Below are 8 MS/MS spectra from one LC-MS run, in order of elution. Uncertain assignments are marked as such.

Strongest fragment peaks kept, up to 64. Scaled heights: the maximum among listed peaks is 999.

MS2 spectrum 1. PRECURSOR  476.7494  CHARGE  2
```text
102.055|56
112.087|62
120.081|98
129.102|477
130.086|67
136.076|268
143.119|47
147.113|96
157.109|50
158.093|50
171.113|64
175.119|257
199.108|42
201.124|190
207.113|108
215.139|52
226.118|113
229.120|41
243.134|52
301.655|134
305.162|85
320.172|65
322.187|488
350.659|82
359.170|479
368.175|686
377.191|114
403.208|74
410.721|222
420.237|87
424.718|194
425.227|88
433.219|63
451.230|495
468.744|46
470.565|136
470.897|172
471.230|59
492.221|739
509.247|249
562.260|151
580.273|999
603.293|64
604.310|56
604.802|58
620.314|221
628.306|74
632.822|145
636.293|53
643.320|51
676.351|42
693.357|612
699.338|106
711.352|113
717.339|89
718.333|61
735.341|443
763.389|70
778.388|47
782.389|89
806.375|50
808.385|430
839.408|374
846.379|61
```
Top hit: IGAGC[+71.0371]YIGK, moderate, 80%; else something unlisted, very weak, 20%
Peak assignments: y1-18 = 129.102; y1-17 = 130.086; imm(Y) = 136.076; a2 = 143.119; y1 = 147.113; b2 = 171.113; y6 = 711.352; y7 = 782.389; y8 = 839.408

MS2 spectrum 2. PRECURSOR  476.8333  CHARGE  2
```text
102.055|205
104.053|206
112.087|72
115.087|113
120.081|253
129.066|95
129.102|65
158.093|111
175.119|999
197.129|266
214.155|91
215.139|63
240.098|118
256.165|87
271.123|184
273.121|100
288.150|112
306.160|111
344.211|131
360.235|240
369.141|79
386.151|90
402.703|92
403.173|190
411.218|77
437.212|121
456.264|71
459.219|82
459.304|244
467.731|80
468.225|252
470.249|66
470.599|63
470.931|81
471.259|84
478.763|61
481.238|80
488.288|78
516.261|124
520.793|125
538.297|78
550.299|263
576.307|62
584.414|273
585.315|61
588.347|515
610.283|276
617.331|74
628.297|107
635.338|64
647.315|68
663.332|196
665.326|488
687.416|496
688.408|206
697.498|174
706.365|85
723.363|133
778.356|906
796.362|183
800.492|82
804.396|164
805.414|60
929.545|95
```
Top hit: unassigned
Part of the spectrum fits: QIEQEIVEVGKR (3+, m/z 476.60): y1 = 175.119; y3 = 360.235; y4 = 459.304; y5 = 588.347; b5 = 628.297; y6 = 687.416; y8 = 929.545

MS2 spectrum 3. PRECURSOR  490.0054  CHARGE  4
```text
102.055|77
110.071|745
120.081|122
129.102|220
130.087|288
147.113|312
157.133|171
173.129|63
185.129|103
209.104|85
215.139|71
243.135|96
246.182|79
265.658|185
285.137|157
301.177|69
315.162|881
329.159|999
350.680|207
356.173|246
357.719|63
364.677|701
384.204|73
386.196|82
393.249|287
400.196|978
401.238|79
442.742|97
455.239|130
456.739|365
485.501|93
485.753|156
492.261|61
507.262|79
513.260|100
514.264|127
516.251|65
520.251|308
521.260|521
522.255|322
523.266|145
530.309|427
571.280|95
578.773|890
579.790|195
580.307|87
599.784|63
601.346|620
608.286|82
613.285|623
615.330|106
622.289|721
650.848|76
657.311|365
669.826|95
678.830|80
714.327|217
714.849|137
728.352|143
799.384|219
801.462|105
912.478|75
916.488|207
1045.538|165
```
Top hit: no confident match

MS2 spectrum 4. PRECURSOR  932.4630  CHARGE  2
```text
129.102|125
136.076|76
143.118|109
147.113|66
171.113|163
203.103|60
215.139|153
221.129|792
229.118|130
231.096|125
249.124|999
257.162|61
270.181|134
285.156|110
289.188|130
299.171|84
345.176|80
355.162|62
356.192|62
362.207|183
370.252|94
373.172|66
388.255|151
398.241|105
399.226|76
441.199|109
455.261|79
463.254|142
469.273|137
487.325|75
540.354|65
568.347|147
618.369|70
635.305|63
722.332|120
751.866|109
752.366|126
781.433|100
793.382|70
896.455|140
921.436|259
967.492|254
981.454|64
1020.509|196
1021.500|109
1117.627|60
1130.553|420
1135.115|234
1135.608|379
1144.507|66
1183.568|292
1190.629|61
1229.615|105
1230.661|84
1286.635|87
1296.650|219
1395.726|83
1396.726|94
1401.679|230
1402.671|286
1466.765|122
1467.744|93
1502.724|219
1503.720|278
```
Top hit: unassigned
Part of the spectrum fits: LAGGVAVLYVGAASEVEMK (2+, m/z 932.50): y1 = 147.113; b4 = 299.171; b5 = 398.241; b6 = 469.273; b7 = 568.347; y5 = 635.305; y7 = 793.382; y9 = 921.436; y10 = 1020.509; y11 = 1183.568; y12 = 1296.650; y13 = 1395.726; y14 = 1466.765

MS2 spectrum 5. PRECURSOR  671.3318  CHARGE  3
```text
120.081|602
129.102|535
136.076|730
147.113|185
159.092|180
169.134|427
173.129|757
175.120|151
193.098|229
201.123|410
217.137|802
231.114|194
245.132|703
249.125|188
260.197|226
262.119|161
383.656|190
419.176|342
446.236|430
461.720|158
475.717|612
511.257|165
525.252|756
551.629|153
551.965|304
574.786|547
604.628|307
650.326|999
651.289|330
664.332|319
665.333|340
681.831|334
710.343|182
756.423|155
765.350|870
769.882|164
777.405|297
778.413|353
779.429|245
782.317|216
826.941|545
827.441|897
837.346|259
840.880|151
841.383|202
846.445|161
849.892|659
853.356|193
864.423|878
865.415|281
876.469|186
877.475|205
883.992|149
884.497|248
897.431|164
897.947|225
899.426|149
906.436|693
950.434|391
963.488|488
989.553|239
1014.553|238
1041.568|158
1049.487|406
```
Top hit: TLQFREAIAEAMSEEMR, weak, 60%; else something unlisted, weak, 40%
Peak assignments: imm(F) = 120.081; y1 = 175.120; y5 = 651.289; p-18^3 = 665.333; y6 = 782.317; b7 = 846.445; y7 = 853.356; y15^2 = 899.426

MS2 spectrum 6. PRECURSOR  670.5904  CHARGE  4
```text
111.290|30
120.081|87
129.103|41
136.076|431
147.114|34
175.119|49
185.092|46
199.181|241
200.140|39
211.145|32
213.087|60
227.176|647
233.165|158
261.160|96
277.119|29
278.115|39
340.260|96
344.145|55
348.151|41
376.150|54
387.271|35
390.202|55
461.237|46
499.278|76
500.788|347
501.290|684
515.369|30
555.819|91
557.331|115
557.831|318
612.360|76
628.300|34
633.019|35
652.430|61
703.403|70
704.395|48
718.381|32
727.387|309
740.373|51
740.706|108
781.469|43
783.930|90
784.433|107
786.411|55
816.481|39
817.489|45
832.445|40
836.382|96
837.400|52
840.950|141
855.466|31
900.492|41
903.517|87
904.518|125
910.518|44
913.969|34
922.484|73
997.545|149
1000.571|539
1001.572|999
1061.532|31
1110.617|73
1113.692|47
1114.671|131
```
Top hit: none found
Part of the spectrum fits: LLLPSLSNELLK (2+, m/z 670.41): y1 = 147.114; b2 = 227.176; b3 = 340.260; y6 = 703.403; y7 = 816.481; y8 = 903.517; y9 = 1000.571

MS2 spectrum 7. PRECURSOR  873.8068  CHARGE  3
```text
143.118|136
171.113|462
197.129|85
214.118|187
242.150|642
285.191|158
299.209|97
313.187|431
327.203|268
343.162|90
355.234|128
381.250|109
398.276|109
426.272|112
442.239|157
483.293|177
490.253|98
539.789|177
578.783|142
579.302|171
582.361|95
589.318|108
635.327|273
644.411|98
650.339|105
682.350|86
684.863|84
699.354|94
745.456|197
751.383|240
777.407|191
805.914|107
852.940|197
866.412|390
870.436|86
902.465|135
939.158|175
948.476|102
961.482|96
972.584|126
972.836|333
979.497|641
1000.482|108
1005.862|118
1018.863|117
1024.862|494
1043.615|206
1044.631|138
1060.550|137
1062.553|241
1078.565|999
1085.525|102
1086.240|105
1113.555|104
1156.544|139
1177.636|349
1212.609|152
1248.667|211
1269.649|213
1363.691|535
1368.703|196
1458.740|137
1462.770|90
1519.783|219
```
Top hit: AGYTQAANGILTSGGTLANLTALLTAR, weak, 60%; else something unlisted, weak, 40%
Peak assignments: y6 = 644.411; y7 = 745.456; y9 = 972.584; y10 = 1043.615; b11 = 1060.550

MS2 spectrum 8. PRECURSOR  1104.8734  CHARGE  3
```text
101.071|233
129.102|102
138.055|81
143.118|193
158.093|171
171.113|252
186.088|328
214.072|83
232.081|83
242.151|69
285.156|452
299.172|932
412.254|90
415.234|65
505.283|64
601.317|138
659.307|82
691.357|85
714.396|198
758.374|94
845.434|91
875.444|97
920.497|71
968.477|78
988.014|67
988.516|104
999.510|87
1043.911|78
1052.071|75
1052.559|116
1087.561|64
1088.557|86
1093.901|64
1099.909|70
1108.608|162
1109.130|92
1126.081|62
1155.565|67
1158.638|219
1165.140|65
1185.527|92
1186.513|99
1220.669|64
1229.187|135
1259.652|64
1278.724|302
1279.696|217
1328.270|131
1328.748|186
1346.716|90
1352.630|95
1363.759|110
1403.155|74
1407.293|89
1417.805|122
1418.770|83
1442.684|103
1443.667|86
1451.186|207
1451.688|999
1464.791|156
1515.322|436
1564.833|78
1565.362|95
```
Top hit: GIQIPTWETFLIDLDKAADSQEYC[+71.0371]DELK, weak, 45%; else something unlisted, weak, 55%
Peak assignments: imm(Q) = 101.071; y1-18 = 129.102; a2 = 143.118; b2 = 171.113; b3 = 299.172; b4 = 412.254; b10-18 = 1155.565; y9 = 1185.527; y24-17^2 = 1442.684; y24^2 = 1451.186

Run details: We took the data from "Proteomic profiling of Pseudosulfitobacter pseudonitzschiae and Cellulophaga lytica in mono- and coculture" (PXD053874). Species listed for the study: Cellulophaga lytica and Pseudosulfitobacter pseudonitzschiae. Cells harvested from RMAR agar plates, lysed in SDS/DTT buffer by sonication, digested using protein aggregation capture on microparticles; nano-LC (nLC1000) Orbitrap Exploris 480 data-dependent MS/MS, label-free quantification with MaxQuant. Experimental condition: material: cells from agar colonies; medium: RMAR agar (1.2% agar). Cleavage enzyme: trypsin. For these measurements the instrument was Orbitrap Exploris 480 and fragmentation was done by HCD.